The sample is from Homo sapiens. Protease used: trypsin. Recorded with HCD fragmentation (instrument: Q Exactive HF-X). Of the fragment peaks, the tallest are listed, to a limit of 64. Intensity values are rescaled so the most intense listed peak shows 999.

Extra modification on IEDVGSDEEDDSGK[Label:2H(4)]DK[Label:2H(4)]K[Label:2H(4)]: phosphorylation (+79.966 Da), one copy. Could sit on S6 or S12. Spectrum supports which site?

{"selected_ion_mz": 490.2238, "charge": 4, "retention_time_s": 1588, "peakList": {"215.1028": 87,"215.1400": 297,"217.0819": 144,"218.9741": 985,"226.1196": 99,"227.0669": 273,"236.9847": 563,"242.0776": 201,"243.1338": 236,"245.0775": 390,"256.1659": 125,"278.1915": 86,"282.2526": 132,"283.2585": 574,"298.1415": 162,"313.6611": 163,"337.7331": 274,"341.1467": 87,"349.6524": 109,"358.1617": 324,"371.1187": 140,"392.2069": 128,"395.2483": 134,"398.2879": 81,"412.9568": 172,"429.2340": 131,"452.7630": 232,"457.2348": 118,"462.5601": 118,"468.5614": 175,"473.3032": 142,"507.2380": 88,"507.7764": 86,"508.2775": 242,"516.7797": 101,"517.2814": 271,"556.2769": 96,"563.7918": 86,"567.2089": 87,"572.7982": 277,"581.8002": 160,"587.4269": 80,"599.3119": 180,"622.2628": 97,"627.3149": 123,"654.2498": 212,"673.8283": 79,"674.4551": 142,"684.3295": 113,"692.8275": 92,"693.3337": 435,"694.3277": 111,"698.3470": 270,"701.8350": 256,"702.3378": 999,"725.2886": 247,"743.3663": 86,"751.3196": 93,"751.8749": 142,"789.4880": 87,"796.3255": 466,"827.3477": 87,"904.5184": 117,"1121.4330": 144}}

The site is S6: IEDVGS[Phospho]DEEDDSGK[Label:2H(4)]DK[Label:2H(4)]K[Label:2H(4)]. A modification at S6 accounts for y6^2 at 337.7331, y8^2 at 452.7630 and y9^2 at 517.2814, whereas one at S12 does not.

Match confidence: near certain, 99%
Ion assignments: 215.14 = a2, 243.13 = b2, 283.26 = y2, 337.73 = y6^2, 358.16 = b3, 392.21 = int. DSGK[Label:2H(4)], 395.25 = y7^2, 398.29 = y3, 429.23 = a4, 452.76 = y8^2, 457.23 = b4, 508.28 = y9-H2O^2, 517.28 = y9^2, 572.80 = y10-H2O^2, 581.80 = y10^2, 587.43 = y5, 673.83 = y12-H3PO4^2, 674.46 = y6, 702.34 = y13-H3PO4^2, 751.32 = y13^2, 751.87 = y14-H3PO4^2, 789.49 = y7, 827.35 = b8-H3PO4, 904.52 = y8